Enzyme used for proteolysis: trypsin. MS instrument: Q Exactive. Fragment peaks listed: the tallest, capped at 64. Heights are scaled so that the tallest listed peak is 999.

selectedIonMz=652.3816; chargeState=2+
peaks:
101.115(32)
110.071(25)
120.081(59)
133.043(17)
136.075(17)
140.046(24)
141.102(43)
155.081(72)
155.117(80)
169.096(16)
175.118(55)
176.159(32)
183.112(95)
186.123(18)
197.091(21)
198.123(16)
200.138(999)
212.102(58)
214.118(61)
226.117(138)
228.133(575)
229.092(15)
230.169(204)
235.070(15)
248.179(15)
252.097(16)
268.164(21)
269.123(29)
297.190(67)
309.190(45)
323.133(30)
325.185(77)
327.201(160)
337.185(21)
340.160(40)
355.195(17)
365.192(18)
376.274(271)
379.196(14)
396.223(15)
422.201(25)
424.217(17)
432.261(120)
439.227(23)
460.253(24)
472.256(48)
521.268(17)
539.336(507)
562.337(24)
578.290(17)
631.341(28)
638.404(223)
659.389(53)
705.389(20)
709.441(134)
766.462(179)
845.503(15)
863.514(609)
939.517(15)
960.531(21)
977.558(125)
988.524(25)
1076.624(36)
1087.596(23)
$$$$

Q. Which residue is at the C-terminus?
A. It is lysine (K).

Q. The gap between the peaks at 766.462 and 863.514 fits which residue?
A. The observed gap, 97.052, agrees with the residue mass of proline (P), 97.053.

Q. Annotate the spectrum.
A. 200.138 [a2], 863.514 [y6], 228.133 [b2], 539.336 [y2], 376.274 [y1], 638.404 [y3], 230.169 [whole tag], 766.462 [y5], 327.201 [b3], 226.117 [int. PGA], 709.441 [y4], 977.558 [y7], 432.261 [y6^2], 325.185 [int. PGAV], 155.081 [int. PG], 214.118 [int. VN], 212.102 [int. NP], 309.190 [b3-18], 340.160 [int. NPGA], 1076.624 [y8], 269.123 [int. NPG], 960.531 [y7-17], 186.123 [int. VN-28], 578.290 [b6-17], 424.217 [b4-17], 136.075 [imm(Y)], 521.268 [b5-17]

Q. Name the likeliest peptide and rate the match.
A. NIVNPGAVYK[+229.1629], near certain

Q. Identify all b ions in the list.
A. b2 and b3.

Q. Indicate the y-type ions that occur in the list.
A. y1, y2, y3, y4, y5, y6, y7 and y8.

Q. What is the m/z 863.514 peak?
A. The m/z 863.514 peak is y6, meaning the last 6 residues (PGAVYK), charge 1+.